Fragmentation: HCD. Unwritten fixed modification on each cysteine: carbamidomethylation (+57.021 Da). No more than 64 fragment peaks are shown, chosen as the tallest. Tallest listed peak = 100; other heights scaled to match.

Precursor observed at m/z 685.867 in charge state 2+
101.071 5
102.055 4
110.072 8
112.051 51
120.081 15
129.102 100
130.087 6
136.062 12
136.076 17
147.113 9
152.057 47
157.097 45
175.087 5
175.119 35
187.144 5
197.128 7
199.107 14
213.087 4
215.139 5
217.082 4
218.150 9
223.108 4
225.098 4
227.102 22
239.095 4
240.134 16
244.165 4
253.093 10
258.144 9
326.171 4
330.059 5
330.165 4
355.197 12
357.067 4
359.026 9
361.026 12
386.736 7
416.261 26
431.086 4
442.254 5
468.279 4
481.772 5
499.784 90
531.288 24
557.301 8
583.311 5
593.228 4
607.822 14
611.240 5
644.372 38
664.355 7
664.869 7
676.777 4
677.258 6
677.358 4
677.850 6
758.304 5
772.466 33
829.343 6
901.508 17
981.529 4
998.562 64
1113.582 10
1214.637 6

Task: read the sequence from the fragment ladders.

Taking the precursor at m/z 685.867 with its charge of 2+, we get a neutral mass of 1369.719 Da.

The y series goes from the C-terminus, and its starting value is water plus a proton (19.018):
y1 175.119: +156.101 = R
y3 416.261: +241.142 = a gap (could be L/I + Q, in either order)
y4 531.288: +115.027 = D
y5 644.372: +113.084 = L/I
y6 772.466: +128.094 = K
y7 901.508: +129.042 = E
y8 998.562: +97.054 = P
y9 1113.582: +115.020 = D
y10 1214.637: +101.055 = T
Remaining mass between the last y ion and MH+: 156.09 = a gap (could be R, or G + V, in either order)

b series (read from the N-terminus; start 1.007, a proton):
b 157.097: +156.090 = a gap (could be R, or G + V, in either order)
b 258.144: +101.047 = T

Result: (156.090 Da)TDPEKLD(241.142 Da)R, incomplete where a mass is shown. Any L could be I.

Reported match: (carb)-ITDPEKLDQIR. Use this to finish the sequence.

(carb)-I weighs 156.090, for the gap of 156.090.
QI weighs 241.143, for the gap of 241.142.
Total: 1369.720 Da calculated, 1369.719 Da from the precursor.

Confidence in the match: high
Annotation:
Imm-Q	101.07
Imm-E	102.06
a1	129.10
b1	157.10
y1	175.12
internal PE-CO	199.11
internal DP	213.09
internal TD	217.08
internal PE	227.10
b2-H2O	240.13
b2	258.14
internal PEK	355.20
y6^2	386.74
y3	416.26
y7-H2O^2	442.25
internal PEKL	468.28
y8^2	499.78
y4	531.29
y9^2	557.30
internal PEKLD	583.31
y10^2	607.82
y5	644.37
precursor-NH3^2	677.36
y6	772.47
y7	901.51
y8-NH3	981.53
y8	998.56
y9	1113.58
y10	1214.64